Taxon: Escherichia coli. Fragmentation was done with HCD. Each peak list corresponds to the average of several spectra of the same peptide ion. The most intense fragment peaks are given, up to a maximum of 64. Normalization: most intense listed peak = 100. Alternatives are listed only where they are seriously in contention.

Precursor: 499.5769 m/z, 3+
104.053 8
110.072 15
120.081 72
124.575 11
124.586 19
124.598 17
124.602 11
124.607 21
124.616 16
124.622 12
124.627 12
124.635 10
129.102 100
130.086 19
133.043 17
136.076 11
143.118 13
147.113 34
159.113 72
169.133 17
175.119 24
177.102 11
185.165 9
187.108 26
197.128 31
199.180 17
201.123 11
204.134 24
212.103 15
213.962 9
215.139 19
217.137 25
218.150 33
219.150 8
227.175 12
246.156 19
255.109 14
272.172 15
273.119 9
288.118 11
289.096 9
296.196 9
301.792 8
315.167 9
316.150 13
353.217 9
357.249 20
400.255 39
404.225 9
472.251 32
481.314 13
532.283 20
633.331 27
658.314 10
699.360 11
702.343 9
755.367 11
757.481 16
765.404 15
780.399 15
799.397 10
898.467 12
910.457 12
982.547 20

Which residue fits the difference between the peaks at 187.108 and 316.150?
gap=129.042; residue=glutamate (E); residue mass=129.043

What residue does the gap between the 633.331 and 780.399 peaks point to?
The gap comes to 147.068. The residue that fits is phenylalanine (F), residue mass 147.068.

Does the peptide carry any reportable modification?
The answer is yes: carbamidomethylation on C5.

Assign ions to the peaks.
immonium F 120.081, a2+ 159.113, y5+ 633.331, b2+ 187.108, y1+ 175.119, y4+ 532.283, immonium C(cam) 133.043, y6+ 780.399, b3+ 316.150, y3+ 404.225

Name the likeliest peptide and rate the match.
* SVEIC[+57.0215]QFTQQTR (99%)

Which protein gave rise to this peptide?
Enterobactin synthase component E (entE, P10378), residues 214 to 225.

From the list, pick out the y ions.
y1, y3, y4, y5 and y6.